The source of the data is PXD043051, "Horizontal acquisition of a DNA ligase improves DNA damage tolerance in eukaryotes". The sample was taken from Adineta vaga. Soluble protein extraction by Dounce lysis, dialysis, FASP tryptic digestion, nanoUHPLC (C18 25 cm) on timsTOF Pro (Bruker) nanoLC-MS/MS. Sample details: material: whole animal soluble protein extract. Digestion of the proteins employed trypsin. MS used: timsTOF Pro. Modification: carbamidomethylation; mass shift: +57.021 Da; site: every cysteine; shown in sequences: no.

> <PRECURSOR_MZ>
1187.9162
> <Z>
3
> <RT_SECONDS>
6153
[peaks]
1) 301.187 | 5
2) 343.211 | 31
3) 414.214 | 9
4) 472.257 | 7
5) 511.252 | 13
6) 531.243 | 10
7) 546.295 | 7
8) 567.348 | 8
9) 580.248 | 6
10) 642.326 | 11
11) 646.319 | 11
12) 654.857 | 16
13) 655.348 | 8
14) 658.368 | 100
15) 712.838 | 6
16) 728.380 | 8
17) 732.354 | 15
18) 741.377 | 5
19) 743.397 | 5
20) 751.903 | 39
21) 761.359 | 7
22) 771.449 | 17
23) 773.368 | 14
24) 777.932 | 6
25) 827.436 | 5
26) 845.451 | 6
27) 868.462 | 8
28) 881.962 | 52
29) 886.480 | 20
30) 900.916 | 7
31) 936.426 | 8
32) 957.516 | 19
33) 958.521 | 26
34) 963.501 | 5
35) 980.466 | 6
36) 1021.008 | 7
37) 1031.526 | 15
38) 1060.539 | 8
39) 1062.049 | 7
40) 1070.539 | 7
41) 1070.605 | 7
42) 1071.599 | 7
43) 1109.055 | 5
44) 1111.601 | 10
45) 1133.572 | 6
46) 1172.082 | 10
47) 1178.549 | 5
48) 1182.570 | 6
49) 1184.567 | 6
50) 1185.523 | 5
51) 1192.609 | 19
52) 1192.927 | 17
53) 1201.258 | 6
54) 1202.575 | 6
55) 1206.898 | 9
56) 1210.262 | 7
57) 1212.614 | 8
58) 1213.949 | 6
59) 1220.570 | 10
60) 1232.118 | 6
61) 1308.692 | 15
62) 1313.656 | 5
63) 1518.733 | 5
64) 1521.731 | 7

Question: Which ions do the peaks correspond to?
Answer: 343.211 -> y3, 658.368 -> y6, 771.449 -> y7, 886.480 -> y8, 957.516 -> y9, 1070.605 -> y10, 751.903 -> y14++, 881.962 -> y16++, 963.501 -> y17++, 1021.008 -> y18++, 1070.539 -> y19++, 1313.656 -> y24++, 414.214 -> b3, 642.326 -> b5, 773.368 -> b6, 936.426 -> b7, 1220.570 -> b10, 1521.731 -> b13, 868.462 -> y8-H2O, 743.397 -> y14-NH3++, 1202.575 -> b10-H2O, 546.295 -> int. PTSFL, 1071.599 -> y10 iso1

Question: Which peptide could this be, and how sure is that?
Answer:
1. NWLLDMYGNIAMVDYPYPTSFLADLPAFPAR [99%]

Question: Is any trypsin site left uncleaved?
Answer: Missed cleavages: none.

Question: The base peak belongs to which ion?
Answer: The m/z 658.368 peak is y6, meaning the last 6 residues (PAFPAR), charge 1+.